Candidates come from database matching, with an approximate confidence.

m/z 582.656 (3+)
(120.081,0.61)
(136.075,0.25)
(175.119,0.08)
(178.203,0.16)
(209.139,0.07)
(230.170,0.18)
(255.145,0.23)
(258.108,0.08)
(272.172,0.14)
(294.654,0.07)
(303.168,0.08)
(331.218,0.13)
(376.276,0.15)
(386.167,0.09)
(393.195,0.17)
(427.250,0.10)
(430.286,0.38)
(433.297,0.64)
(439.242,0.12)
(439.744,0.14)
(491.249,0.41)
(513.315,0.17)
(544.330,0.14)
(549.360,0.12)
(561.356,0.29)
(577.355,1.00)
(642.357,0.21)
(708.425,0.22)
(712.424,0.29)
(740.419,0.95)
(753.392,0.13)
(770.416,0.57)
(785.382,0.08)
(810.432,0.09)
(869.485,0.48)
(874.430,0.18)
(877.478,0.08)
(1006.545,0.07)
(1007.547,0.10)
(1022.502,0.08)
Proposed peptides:
- (tmt)-TVFYHVQEQLPR [firm]
Modifications: a TMT 6/10/11-plex tag on the N-terminus | Matched intensity: 67% | Neutral mass: 1744.946 Da | Cleavage: one end was not made by the enzyme | Residues whose order the peaks leave open: Q9-L10
Ion assignments: 175.119 (y(1)); 272.172 (y(2)); 513.315 (y(4)); 642.357 (y(5)); 770.416 (y(6)); 869.485 (y(7)); 1006.545 (y(8)); 331.218 (b(1)); 430.286 (b(2)); 577.355 (b(3)); 740.419 (b(4)); 877.478 (b(5)); 439.242 (b(5)++); 255.145 (y(2)-NH3); 753.392 (y(6)-NH3); 549.360 (a(3)); 712.424 (a(4)); 258.108 (int. QE); 386.167 (int. QEQ); 120.081 (imm(F)); 136.075 (imm(Y)); 230.170 (whole tag)

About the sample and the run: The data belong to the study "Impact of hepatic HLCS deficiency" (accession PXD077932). Sample from Mus musculus. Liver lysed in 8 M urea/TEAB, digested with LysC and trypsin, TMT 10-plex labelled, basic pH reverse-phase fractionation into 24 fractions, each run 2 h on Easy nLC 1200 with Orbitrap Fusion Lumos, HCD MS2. Experimental condition: run type: fraction series; material: liver; genotype: Hlcs floxed; time: 24 h fasted; tmt mix: eGFP-injected control and iCre-injected Hlcs liver knockout; fraction: 8. Protease used: trypsin. Which instrument and fragmentation? Orbitrap Fusion Lumos and HCD.